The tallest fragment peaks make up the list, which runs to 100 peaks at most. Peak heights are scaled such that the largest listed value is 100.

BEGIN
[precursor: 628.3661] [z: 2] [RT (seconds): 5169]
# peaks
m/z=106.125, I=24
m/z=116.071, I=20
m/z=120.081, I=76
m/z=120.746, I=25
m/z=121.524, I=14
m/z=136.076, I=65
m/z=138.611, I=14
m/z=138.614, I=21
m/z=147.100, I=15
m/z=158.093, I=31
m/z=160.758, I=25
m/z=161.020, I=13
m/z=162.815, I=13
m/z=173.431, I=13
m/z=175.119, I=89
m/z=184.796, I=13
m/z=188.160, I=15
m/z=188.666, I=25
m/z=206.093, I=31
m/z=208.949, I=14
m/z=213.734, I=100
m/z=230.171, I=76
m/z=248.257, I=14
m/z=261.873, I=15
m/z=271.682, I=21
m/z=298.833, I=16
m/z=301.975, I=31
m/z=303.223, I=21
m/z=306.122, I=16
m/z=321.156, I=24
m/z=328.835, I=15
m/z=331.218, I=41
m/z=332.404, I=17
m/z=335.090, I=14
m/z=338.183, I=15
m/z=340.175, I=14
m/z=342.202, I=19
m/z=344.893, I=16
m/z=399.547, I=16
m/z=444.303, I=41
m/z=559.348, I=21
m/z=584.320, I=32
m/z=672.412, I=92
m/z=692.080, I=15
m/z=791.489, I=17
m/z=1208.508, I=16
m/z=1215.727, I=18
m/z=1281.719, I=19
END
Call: (+229.16)-TIIDFVYR, fairly high
PTMs: a TMT 6/10/11-plex tag on the N-terminus
Monoisotopic mass: 1254.7175 Da
Precursor mass error: +0.1 ppm
Intensity explained: 47%
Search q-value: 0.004
Source protein: Pipsqueak, isoform O (psq, A0A6M3Q7H0)
Position in protein: 87-94
Species: Drosophila melanogaster
Neutral mass: 1254.718 Da
Residues whose order the peaks leave open: I3-D4, F5-V6
Annotation:
- b4, 672.412
- y1, 175.119
- tag ion, 230.171
- Imm-F, 120.081
- Imm-Y, 136.076
- b2, 444.303
- b1, 331.218
- y4, 584.320
- y1-NH3, 158.093
- y2-NH3, 321.156
- a1, 303.223
- int. IID, 342.202
- y2, 338.183

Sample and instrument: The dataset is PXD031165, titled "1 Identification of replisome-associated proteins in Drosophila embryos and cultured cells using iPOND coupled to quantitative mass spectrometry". This one is from Drosophila melanogaster. Sample conditions: material: whole embryos; time: 3-5 h after egg laying (post-MZT); extract: iPOND streptavidin pull-down of EdU-labelled nascent chromatin; multiplexed conditions: EdU pulse and thymidine chase replicates. Cleavage enzyme: trypsin. Acquired with HCD fragmentation.